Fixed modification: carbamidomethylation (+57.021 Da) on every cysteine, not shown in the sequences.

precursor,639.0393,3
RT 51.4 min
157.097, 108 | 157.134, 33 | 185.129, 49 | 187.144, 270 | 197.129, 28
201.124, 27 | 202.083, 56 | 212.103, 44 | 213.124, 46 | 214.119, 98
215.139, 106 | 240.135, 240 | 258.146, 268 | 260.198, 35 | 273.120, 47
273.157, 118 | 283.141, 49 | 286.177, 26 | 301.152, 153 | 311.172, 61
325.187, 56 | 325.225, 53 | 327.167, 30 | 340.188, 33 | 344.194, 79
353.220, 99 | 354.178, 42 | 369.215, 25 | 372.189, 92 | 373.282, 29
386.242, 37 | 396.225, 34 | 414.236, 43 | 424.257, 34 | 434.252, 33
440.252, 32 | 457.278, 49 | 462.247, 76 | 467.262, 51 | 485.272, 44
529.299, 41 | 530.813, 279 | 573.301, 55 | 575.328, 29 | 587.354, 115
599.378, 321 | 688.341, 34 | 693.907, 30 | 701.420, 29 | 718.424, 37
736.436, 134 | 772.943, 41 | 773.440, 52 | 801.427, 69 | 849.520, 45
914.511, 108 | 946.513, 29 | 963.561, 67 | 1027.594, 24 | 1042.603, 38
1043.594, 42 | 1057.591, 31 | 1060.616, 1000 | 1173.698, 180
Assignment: GVTIASGGVLPNIHPELLK - firm, 99%
Modifications: none | Monoisotopic mass: 1914.0938 Da | Precursor error: +1.2 ppm | Bonds covered: 12 of 18 | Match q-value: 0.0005 | Precursor neutral mass: 1914.096 Da | Order not shown by the fragments: G1-V2, A5-S6, G7-V9, P15-E16, L18-K19
Matched peaks:
ion	m/z
b2	157.097
int IA-CO	157.134
int IA	185.129
y3²⁺	187.144
int TI-H2O	197.129
int VT	201.124
int SGG	202.083
int PN	212.103
int GGV	214.119
int TI	215.139
b3-H2O	240.135
b3	258.146
y2	260.198
int ASGG	273.120
int TIA	286.177
int SGGV	301.152
int LPN	325.187
int PEL	340.188
b4-H2O	353.220
y3	373.282
b5-H2O	424.257
int PNIH	462.247
b6	529.299
y9²⁺	530.813
y10²⁺	587.354
y5	599.378
int PNIHPE	688.341
y13²⁺	693.907
y6-H2O	718.424
y6	736.436
y15²⁺	772.943
y15²⁺+i	773.440
y7	849.520
y8	963.561
y9-H2O	1042.603
y9-NH3	1043.594
y9	1060.616
y10	1173.698

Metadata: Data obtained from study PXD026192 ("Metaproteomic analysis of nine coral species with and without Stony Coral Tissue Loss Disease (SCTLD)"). Metaproteomic survey of the coral holobiont in nine reef-building coral species sampled as apparently healthy colonies or colonies with Stony Coral Tissue Loss Disease (SCTLD), to find molecular traits of disease progression shared across species. The runs here cover six species. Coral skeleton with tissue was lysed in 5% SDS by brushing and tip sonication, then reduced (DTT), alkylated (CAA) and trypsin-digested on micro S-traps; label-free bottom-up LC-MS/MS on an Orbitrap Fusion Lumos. Sample conditions: organism: Meandrina meandrites; material: coral nubbin (tissue with skeleton). Cleaved with trypsin. For these measurements the instrument was Orbitrap Fusion Lumos.